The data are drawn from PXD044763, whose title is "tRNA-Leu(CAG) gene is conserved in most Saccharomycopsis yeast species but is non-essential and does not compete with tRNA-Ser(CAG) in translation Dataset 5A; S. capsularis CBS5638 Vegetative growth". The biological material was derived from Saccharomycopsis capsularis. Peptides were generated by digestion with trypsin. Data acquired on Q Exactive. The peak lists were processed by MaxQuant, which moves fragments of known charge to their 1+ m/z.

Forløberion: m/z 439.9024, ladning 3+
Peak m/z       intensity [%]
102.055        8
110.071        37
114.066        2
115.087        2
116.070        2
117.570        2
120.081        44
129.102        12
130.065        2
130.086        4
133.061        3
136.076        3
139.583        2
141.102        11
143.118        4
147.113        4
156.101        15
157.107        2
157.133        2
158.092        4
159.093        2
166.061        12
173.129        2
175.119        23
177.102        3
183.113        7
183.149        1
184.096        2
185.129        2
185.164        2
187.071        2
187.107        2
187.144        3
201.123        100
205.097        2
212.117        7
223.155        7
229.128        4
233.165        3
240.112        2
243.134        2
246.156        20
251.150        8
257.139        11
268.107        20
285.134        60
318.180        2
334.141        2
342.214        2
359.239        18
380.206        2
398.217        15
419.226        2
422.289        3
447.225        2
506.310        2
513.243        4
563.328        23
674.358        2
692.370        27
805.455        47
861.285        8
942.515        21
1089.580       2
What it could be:
* DIFHLEGFLAR	99%
Modified residues: none
Formula: C62H92N16O16
Calculated mass: 1316.6877 Da
Mass error: -1.8 ppm
Matched intensity: 78%
Backbone bonds with an ion: 9 of 10
Protein match: Replication factor C subunit 5 (DASC09_031350, A0AAV5QNA3)
Location: 337-347
Neutral mass: 1316.685 Da
Residues whose order the peaks leave open: D1-I2
Explained peaks: E immonium at 102.055, H immonium at 110.071, F immonium at 120.081, y1-H2O at 157.107, LA-CO internal at 157.133, y1-NH3 at 158.092, y1 at 175.119, GF-CO internal at 177.102, LA internal at 185.129, EG internal at 187.071, a2 at 201.123, GF internal at 205.097, HL-CO internal at 223.155, y2-NH3 at 229.128, LE internal at 243.134, y2 at 246.156, HL internal at 251.150, FH-CO internal at 257.139, FH internal at 285.134, GFL internal at 318.180, EGF internal at 334.141, y3-NH3 at 342.214, y3 at 359.239, IFH internal at 398.217, LEGF internal at 447.225, y4 at 506.310, b4 at 513.243, y5 at 563.328, y6-H2O at 674.358, y6 at 692.370, y7 at 805.455, y8 at 942.515, y9 at 1089.580